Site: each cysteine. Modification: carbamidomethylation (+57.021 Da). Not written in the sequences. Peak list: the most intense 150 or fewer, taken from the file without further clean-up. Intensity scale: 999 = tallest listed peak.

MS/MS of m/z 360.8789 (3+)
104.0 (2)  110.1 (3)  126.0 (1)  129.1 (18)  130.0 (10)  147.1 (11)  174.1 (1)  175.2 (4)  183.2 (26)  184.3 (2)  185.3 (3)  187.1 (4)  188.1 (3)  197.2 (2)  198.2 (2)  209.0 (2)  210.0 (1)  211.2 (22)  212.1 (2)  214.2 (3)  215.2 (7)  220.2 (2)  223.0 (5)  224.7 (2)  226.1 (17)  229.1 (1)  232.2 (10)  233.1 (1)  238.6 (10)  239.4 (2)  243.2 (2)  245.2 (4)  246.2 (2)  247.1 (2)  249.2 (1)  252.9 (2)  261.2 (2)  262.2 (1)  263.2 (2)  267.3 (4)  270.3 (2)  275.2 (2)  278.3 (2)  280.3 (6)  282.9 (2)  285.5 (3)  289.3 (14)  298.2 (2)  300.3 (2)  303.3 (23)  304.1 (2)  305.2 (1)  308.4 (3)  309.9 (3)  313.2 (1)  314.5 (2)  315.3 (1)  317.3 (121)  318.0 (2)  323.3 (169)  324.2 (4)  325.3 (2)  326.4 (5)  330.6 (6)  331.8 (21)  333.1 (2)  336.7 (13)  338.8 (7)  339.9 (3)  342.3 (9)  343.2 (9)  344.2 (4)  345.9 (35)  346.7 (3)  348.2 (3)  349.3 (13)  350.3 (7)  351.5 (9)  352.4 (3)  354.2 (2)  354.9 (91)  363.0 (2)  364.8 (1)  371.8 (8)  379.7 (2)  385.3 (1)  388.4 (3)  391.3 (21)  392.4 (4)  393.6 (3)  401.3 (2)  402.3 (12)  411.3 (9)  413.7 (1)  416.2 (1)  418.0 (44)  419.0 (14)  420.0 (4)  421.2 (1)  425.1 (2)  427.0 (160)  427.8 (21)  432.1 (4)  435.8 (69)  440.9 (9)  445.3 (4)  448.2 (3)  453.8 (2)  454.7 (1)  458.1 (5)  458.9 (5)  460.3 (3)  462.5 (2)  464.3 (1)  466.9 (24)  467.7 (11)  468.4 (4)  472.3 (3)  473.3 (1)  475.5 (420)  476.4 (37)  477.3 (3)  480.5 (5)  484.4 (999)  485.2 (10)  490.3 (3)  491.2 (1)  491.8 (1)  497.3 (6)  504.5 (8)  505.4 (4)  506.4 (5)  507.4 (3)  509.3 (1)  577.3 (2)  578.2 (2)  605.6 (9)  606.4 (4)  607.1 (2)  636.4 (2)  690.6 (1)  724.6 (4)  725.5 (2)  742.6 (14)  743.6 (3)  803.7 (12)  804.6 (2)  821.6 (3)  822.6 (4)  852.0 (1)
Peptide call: LPQHTLLMK (confidence 0.99)
Modifications: none
Calculated mass: 1079.6161 Da
Precursor mass error: -1.2 ppm
Intensity explained: 76%
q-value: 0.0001
Protein match: Ribosomal protein L22p/L17e (Tb07.13M20.680, Q57Y86)
Residues: 128-136
Peak annotations:
484.4	y8++
475.5	y8-H2O++
323.3	y8+++
427.0	y7-H2O++
317.3	y8-H2O+++
354.9	precursor-H2O+++
435.8	y7++
345.9	b6++
183.2	a2
303.3	y5++
211.2	b2
391.3	y3
392.4	y3 isotope

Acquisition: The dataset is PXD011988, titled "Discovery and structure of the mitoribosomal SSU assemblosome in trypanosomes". The sample is from Trypanosoma brucei brucei TREU927. Experimental condition: strain: TREU927; material: affinity-purified mitoribosomal small subunit assembly intermediate. Digested with trypsin. The instrument used was LTQ Orbitrap Elite. MS2 resolution: low (0.5 m/z tolerance).